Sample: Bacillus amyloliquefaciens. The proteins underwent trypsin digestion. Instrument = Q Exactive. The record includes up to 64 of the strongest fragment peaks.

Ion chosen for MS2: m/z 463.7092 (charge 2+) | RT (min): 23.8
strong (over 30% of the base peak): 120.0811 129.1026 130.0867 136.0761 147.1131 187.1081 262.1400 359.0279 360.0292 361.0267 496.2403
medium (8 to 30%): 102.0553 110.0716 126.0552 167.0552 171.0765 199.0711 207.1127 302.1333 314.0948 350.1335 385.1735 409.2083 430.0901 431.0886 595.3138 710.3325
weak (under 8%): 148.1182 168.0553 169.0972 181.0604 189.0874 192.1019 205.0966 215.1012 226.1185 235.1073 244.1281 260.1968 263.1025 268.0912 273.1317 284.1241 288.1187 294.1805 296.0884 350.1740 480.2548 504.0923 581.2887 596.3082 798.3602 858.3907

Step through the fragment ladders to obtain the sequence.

Taking the precursor at m/z 463.7092 with its charge of 2+, we get a neutral mass of 925.404 Da.

We read the y series from the C-terminus, starting from water plus a proton (19.018):
y1 147.1131: +128.0953 = K
y2 262.1400: +115.0269 = D
y3 409.2083: +147.0683 = F
y4 496.2403: +87.0320 = S
y5 595.3138: +99.0735 = V
y6 710.3325: +115.0187 = D
Remaining mass between the last y ion and MH+: 216.08 = tentatively D + T, or E + S, order unknown

Sequence with mass gaps: [216.08]DVSFDK.

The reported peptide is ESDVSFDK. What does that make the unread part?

216.08 = ES (calculated 216.075)
Total: 925.403 Da calculated, 925.404 Da from the precursor.

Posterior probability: 0.99
Peak assignments: a1 at 102.0553; imm F at 120.0811; y1-H2O at 129.1026; y1-NH3 at 130.0867; y1 at 147.1131; y1 M+1 at 148.1182; int. VS-H2O at 169.0972; int. VS at 187.1081; a2 at 189.0874; b2-H2O at 199.0711; int. SF-CO at 207.1127; int. DV at 215.1012; int. SF at 235.1073; y2-H2O at 244.1281; y2 at 262.1400; int. FD at 263.1025; int. SDV-H2O at 284.1241; int. SDV at 302.1333; b3-H2O at 314.0948; int. SFD at 350.1335; y3 at 409.2083; y4 at 496.2403; y5 at 595.3138; y6 at 710.3325